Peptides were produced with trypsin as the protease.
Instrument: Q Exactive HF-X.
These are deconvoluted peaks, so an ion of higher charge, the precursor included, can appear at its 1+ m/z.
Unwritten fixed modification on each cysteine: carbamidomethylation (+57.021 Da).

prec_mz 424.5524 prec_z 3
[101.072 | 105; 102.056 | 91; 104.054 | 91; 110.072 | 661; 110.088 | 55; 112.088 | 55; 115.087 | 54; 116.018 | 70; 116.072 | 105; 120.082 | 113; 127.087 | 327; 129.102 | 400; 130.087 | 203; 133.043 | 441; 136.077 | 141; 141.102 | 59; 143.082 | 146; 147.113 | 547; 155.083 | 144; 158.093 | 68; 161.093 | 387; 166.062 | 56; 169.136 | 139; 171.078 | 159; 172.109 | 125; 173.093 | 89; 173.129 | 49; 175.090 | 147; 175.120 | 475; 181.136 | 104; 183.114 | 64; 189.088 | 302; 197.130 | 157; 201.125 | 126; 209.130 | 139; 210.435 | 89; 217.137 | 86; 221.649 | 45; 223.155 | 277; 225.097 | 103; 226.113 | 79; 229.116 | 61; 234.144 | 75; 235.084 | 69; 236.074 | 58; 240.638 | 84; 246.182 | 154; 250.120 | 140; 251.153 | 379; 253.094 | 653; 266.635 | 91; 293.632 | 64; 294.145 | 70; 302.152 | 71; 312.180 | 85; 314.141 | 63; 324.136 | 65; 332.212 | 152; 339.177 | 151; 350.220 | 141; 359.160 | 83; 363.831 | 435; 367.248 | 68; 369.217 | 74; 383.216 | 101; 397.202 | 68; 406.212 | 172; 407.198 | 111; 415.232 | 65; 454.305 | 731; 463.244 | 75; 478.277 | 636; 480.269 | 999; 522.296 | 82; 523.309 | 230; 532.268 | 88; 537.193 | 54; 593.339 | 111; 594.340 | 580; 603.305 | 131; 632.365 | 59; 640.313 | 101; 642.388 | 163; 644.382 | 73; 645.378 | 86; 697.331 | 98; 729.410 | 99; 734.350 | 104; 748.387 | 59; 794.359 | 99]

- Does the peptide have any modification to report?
  No.

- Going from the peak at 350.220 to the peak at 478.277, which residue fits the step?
  Delta = 128.057; match: glutamine (Q) (residue mass 128.059).

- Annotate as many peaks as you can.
  175.120  y1 +R
312.180  y2 +H
383.216  y3 +A
480.269  y4 +P
240.638  y4^2
697.331  y6 +GC
794.359  y7 +P
251.153  b2 +HI
350.220  b3 +V
478.277  b4 +Q
158.093  y1-NH3
463.244  y4-NH3
332.212  b3-H2O
223.155  a2
101.072  immonium Q
110.072  immonium H
112.088  immonium R-NH3
133.043  immonium C(cam)

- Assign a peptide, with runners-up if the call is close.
  HIVQPGCPAHR, 99%

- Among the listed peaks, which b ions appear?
  b2, b3 and b4.

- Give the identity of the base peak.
  The ion observed at m/z 480.269 is y4. It represents the last 4 residues (PAHR), charge 1+.